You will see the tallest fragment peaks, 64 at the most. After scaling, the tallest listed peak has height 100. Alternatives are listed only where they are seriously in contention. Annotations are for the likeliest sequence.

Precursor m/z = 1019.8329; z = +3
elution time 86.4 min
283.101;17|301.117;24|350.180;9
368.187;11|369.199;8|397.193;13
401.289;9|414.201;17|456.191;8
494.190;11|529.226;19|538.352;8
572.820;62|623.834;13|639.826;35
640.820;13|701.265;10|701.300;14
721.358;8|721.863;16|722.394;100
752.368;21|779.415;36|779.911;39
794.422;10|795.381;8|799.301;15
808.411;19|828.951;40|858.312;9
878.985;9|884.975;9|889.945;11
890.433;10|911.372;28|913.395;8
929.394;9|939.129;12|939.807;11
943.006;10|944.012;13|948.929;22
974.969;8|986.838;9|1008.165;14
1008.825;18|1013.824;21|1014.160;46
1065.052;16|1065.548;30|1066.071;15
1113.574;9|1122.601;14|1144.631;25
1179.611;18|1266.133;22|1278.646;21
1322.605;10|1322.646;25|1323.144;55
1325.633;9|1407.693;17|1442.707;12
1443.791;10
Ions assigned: y12 2+ 722.394; y9 2+ 572.820; y23 2+ isotope 1323.144; parent-NH3 3+ 1014.160; y14 2+ 828.951; y13 2+ isotope 779.911; y13 2+ 779.415; y18 2+ isotope 1065.548; b9-H2O 911.372; y23 2+ 1322.646; y9 1144.631; b3 301.117; parent-H2O 3+ 1013.824; b5 529.226; b4 414.201; y25 2+ 1407.693; b3-H2O 283.101; y18 2+ 1065.052; b7 701.265; y12 1443.791; y3 401.289; b9 929.394; y4 538.352
Leading candidate: ENGIDGDDINMQVVNPTTPAQYFHLLR - 90%
Chemical formula: C133H205N37O44S
Precursor mass error: +3.5 ppm
Intensity explained: 55%
Backbone bonds with an ion: 12 of 26
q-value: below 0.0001
Observed mass: 3056.477 Da
Stretches of unproven order: E1-N2, G6-D7, D8-I9, N10-V13, P16-T18, P19-F23, L25-R27

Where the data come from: Sampled organism(s): Adineta vaga. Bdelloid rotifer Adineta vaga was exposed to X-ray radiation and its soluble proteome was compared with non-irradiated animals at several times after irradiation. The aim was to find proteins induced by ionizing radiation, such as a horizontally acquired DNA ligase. Sample details: material: whole animal soluble protein extract. Cleaved with trypsin. MS instrument: timsTOF Pro.